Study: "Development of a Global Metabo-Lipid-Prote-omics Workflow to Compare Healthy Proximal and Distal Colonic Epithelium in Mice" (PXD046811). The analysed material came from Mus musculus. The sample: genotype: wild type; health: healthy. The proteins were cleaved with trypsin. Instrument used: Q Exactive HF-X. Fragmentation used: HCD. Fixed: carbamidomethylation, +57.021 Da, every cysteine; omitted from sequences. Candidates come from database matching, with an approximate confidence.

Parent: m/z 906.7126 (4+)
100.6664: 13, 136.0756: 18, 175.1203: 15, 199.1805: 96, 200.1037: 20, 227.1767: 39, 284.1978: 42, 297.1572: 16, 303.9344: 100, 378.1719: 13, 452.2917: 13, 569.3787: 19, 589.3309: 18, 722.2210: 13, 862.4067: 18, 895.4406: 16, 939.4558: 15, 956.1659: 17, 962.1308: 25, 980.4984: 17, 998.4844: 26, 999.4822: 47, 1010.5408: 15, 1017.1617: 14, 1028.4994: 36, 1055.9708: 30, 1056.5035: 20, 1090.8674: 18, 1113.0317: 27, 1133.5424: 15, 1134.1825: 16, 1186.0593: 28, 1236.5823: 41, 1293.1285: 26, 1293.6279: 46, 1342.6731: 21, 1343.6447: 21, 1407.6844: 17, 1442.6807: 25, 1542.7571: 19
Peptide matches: {"LLGASVAQAEVLTFLDAHCECFHGWLEPLLAR": 0.90}
PTMs: only the fixed ones; Precursor mass error: +4.1 ppm; Explained intensity: 54%; Cleavages seen: 12 of 31; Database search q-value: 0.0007; Protein: Polypeptide N-acetylgalactosaminyltransferase 6 (Galnt6, Q8C7U7); Residues: 254-285; Species: Mus musculus; Residues the ladder does not order: A4-V6, A7-Q8, A9-E10, F14-L15, A17-E27, P28-A31
Fragment annotation: 175.1203 [y1], 199.1805 [a2], 200.1037 [internal AQ], 227.1767 [b2], 284.1978 [b3], 569.3787 [y5], 862.4067 [y21^3+], 895.4406 [y22^3+], 962.1308 [y24^3+], 998.4844 [y16^2+], 1028.4994 [y26^3+], 1055.9708 [y17^2+], 1186.0593 [y19^2+], 1236.5823 [y20^2+], 1293.1285 [y21^2+], 1293.6279 [y21^2+ isotope], 1342.6731 [y22^2+], 1442.6807 [y24^2+]